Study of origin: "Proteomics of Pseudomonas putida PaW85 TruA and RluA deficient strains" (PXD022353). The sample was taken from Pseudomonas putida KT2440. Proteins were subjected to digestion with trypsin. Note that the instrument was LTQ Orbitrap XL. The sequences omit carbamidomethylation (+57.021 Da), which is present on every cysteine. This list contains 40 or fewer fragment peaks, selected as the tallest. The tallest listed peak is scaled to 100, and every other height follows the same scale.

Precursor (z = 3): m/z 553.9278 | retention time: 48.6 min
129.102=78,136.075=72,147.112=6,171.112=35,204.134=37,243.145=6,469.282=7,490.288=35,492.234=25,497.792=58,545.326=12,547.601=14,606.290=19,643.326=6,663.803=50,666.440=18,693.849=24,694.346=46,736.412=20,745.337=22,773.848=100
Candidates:
- LGYDEVHNARGEDGK	near certain
Calculated mass: 1658.7649 Da; Error: -2.0 ppm; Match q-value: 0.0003; Organism: Pseudomonas putida
Matched peaks: y1-H2O at 129.102; Y immonium at 136.075; y1 at 147.112; b2 at 171.112; y2 at 204.134; y9²⁺ at 492.234; y11²⁺ at 606.290; y12²⁺ at 663.803; y13²⁺ at 745.337; y14²⁺ at 773.848